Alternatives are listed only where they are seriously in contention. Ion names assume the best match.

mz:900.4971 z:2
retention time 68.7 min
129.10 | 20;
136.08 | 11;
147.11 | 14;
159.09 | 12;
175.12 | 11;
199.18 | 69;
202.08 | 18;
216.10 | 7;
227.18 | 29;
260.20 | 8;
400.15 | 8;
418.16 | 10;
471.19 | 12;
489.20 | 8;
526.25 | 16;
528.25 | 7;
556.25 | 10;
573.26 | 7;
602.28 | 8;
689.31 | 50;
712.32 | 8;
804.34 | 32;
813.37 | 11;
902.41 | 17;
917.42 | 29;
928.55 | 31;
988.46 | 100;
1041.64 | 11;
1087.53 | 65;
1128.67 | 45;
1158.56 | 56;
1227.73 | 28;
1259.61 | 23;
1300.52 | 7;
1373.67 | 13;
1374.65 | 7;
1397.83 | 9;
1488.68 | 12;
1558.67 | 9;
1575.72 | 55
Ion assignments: 147.11 (y1 +K), 260.20 (y2 +L), 928.55 (y8), 1041.64 (y9 +I), 1128.67 (y10 +S), 1227.73 (y11 +V), 1397.83 (y13 +GL), 202.08 (b2 +NS), 573.26 (b6), 129.10 (y1-H2O)
Candidate sequences: {"NSNSGLVSIGQQELILK": "firm"}
Elemental formula: C77H134N22O27 | Error: +0.4 ppm | Bonds covered: 8 of 16 | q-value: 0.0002 | Taxon: Plasmodium falciparum | Precursor neutral mass: 1798.980 Da | Order not fixed by the main ion series: N1-S2, N3-S4, G5-L6, G10-I15
Likely interfering peptide: IISDNTAVALDYGMYR (2+), giving 175.12 (y1), 227.18 (b2), 526.25 (y4), 689.31 (y5), 804.34 (y6), 917.42 (y7), 988.46 (y8), 1087.53 (y9), 1158.56 (y10), 1259.61 (y11), 1488.68 (y13), 1575.72 (y14)

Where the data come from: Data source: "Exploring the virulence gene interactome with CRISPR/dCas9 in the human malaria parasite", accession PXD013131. Sampled organism(s): Plasmodium falciparum 3D7. Conditions of this sample: strain: 3D7. Proteins were cut into peptides with trypsin. Acquisition: HCD on Q Exactive HF-X.